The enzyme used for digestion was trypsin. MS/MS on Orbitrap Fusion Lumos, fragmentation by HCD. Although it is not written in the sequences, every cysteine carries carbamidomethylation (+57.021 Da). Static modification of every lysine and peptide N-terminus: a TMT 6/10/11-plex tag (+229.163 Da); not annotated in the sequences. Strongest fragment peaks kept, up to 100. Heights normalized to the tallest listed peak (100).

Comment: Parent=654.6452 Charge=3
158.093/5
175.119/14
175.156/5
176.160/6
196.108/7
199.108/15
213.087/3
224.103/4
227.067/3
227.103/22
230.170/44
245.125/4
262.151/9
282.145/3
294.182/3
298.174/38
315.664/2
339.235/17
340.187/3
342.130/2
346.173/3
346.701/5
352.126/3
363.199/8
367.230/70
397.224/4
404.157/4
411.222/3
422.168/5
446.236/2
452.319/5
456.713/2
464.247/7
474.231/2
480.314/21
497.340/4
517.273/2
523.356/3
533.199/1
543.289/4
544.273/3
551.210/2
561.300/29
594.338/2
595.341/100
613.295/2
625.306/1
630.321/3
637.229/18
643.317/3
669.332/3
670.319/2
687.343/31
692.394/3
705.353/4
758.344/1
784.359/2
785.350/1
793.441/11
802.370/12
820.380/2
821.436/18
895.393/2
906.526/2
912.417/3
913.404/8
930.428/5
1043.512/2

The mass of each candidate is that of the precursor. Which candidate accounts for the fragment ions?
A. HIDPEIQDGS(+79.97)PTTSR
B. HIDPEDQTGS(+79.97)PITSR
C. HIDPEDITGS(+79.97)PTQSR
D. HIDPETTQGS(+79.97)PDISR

Answer: A
The matched b and y ions number 13 for A, 11 for B, 10 for C and 10 for D.

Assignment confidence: firm
Peaks accounted for: 158.093 y1-NH3, 175.119 y1, 199.108 int. PT, 213.087 int. DP, 227.103 int. PE, 230.170 tag ion, 245.125 y2-NH3, 262.151 y2, 298.174 b3++, 315.664 y6-H3PO4++, 339.235 a1, 340.187 int. PEI, 342.130 int. DPE, 346.173 y3-NH3, 346.701 b4++, 363.199 y3, 367.230 b1, 411.222 b5++, 446.236 y4-H2O, 452.319 a2, 464.247 y4, 480.314 b2, 543.289 y5-H2O, 544.273 y5-NH3, 561.300 y5, 595.341 b3, 630.321 y6-H3PO4, 687.343 y7-H3PO4, 692.394 b4, 793.441 a5, 802.370 y8-H3PO4, 821.436 b5, 930.428 y9-H3PO4, 1043.512 y10-H3PO4